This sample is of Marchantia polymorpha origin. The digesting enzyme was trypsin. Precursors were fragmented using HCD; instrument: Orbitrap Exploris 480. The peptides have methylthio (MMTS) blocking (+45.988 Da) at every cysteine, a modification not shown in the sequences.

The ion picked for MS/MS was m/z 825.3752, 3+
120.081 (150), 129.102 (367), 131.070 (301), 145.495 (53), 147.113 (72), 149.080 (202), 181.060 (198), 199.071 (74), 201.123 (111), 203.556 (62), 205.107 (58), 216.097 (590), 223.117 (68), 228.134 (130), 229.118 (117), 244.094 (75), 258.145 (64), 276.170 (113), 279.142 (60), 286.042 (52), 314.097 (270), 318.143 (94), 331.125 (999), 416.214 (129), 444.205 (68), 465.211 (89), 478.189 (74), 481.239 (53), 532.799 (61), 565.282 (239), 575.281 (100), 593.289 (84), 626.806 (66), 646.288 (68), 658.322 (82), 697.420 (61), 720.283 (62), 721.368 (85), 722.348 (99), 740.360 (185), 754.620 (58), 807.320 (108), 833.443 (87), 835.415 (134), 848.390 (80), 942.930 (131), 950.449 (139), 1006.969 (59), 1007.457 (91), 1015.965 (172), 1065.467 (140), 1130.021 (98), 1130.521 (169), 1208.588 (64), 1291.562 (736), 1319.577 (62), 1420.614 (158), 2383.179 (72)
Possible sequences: {"SQDIFSTFKEPEDDNGVSTTEK": "very strong, 99%"}
Modified residues: none | Mass error: -3.8 ppm | Matched intensity: 66% | Bonds covered: 12 of 21 | Protein: Putative rRNA methyltransferase (AXG93_1774s1070, A0A176W1Q6) | Protein positions: 577-598
Fragment matches:
- 120.081: F immonium
- 129.102: y1-H2O
- 147.113: y1
- 199.071: b2-NH3
- 201.123: internal DI-CO
- 216.097: b2
- 229.118: internal DI
- 244.094: internal QD
- 258.145: y2-H2O
- 276.170: internal FK
- 314.097: b3-NH3
- 331.125: b3
- 416.214: a4
- 444.205: b4
- 565.282: y5
- 646.288: y12^2
- 721.368: y7
- 835.415: y8
- 848.390: y15^2
- 950.449: y9
- 1006.969: y18-H2O^2
- 1007.457: y18-NH3^2
- 1015.965: y18^2
- 1065.467: y10
- 1130.021: y20^2
- 1130.521: y20^2 isotope
- 1291.562: y12
- 1420.614: y13